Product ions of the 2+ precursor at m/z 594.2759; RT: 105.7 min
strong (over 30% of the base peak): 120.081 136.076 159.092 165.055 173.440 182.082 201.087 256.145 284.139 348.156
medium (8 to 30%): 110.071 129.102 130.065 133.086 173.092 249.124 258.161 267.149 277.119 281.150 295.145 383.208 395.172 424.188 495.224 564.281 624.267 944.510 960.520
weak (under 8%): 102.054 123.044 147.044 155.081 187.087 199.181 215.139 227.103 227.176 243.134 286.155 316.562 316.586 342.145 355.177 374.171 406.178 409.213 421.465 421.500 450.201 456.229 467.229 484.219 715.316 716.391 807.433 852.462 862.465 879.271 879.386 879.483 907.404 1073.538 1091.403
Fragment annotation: 182.082 y1 +Y, 281.150 y2 +V, 467.229 y3 +W, 564.281 y4 +P, 201.087 b2 +AE, 348.156 b3 +F, 495.224 b4 +F, 624.267 b5 +E, 907.404 b7 +PW, 173.092 a2, 374.171 FEP internal, 383.208 PWV internal, 406.178 EFF-H2O internal, 424.188 EFF internal, 102.054 Imm-E, 120.081 Imm-F, 136.076 Imm-Y, 159.092 Imm-W
Peptide matches:
1. AEFFEPWVY, probability 0.99
Molecular formula: C61H74N10O15; Monoisotopic mass: 1186.5335 Da; Error: +3.1 ppm; Matched intensity: 43%; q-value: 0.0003; From protein: DNA-dependent protein kinase catalytic subunit (PRKDC, P78527); Precursor neutral mass: 1186.537 Da

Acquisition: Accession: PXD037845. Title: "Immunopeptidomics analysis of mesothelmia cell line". The biological source of the sample is Homo sapiens. Protease digestion: not performed. Acquired on Orbitrap Fusion.